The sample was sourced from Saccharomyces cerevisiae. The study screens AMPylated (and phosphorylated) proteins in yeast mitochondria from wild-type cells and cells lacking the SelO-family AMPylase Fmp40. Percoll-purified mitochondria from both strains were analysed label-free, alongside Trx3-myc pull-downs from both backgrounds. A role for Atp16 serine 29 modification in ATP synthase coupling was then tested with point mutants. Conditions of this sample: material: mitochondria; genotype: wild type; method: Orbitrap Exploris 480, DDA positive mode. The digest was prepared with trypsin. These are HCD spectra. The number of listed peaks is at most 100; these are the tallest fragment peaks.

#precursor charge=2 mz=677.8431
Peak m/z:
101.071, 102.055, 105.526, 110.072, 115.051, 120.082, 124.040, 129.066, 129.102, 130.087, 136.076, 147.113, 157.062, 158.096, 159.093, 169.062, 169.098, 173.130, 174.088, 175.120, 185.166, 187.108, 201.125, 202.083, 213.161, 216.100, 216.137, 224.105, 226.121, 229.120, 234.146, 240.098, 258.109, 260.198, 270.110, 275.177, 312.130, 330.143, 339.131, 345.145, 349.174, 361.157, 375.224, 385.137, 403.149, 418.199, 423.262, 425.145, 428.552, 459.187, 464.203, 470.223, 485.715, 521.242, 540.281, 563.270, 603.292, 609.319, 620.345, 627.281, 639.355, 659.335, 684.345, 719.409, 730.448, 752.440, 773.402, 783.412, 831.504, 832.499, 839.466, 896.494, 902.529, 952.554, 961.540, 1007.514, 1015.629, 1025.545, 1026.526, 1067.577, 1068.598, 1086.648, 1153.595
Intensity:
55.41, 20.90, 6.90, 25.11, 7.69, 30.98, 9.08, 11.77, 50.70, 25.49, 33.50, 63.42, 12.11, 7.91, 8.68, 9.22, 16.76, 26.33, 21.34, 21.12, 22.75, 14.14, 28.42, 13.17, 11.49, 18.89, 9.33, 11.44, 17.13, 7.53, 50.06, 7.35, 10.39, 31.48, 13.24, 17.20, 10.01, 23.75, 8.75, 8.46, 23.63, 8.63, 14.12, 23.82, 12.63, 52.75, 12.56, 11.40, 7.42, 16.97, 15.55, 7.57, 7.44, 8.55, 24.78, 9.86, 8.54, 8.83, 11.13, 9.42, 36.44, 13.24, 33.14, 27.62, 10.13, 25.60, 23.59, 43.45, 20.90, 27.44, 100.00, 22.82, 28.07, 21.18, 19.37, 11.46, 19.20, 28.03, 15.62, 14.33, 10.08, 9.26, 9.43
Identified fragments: 147.113 (y1); 260.198 (y2); 423.262 (y3); 684.345 (y5); 783.412 (y6); 896.494 (y7); 1025.545 (y8); 1153.595 (y9); 202.083 (b2); 330.143 (b3); 459.187 (b4); 129.102 (y1-18); 130.087 (y1-17); 620.345 (y5-64); 719.409 (y6-64); 832.499 (y7-64); 961.540 (y8-64); 1007.514 (y8-18); 312.130 (b3-18); 174.088 (a2); 345.145 (int. SQE); 361.157 (int. VNM[Oxidation]); 101.071 (imm. Q); 102.055 (imm. E); 136.076 (imm. Y)
Possible identities:
1. NSQEIVNM[Oxidation]YLK (confidence 0.99)
PTMs: oxidation on M8
Bond coverage: 8 of 10
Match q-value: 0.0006
Protein's organism: Saccharomyces cerevisiae
Precursor neutral mass: 1353.672 Da
Stretches of unproven order: N1-S2, N7-M8